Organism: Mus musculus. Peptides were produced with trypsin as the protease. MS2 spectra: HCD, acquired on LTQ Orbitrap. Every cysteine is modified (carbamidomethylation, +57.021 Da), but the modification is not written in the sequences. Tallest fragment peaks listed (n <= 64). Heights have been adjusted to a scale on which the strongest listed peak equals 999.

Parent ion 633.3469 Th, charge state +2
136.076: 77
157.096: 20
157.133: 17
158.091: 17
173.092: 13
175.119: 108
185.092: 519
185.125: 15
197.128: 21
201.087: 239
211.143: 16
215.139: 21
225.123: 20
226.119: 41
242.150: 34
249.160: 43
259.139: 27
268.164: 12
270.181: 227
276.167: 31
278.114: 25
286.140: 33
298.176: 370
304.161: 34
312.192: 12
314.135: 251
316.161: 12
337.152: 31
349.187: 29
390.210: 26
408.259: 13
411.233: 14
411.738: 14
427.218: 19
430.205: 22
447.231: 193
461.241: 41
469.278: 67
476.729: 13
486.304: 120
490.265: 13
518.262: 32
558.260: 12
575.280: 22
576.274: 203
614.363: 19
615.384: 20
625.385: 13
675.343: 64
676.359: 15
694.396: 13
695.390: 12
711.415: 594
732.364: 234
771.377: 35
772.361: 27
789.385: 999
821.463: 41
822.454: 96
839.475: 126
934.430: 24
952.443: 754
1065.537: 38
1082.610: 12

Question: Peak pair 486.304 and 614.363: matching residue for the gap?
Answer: The peaks are 128.059 apart, matching glutamine (Q) with residue mass 128.059.

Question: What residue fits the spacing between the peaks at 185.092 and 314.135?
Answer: The step is 129.043; glutamate (E) has residue mass 129.043 and matches it.

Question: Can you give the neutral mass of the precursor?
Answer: (m/z − 1.00728) × 2 = 1264.679 Da.

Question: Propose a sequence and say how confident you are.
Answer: [Acetyl]-AAEIQPQPLTR
Estimated confidence: confident

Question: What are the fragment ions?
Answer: y(1) at 175.12, y(2) at 276.17, y(4) at 486.30, y(5) at 614.36, y(6) at 711.42, y(7) at 839.48, b(2) at 185.09, b(3) at 314.14, b(4) at 427.22, y(1)-NH3 at 158.09, y(2)-NH3 at 259.14, y(4)-NH3 at 469.28, y(6)-NH3 at 694.40, y(7)-H2O at 821.46, y(7)-NH3 at 822.45, y(7)-H2O^2 at 411.23, a(2) at 157.10, a(3) at 286.14, int. PLT at 312.19, y(7)-H2O^2+i at 411.74

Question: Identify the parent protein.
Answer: WD repeat and FYVE domain-containing protein 2 (Wdfy2, Q8BUB4), residues 2 to 12.

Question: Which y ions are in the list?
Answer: y1, y2, y4, y5, y6 and y7.

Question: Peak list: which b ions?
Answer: b2, b3 and b4.

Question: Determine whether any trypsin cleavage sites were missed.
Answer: No missed sites.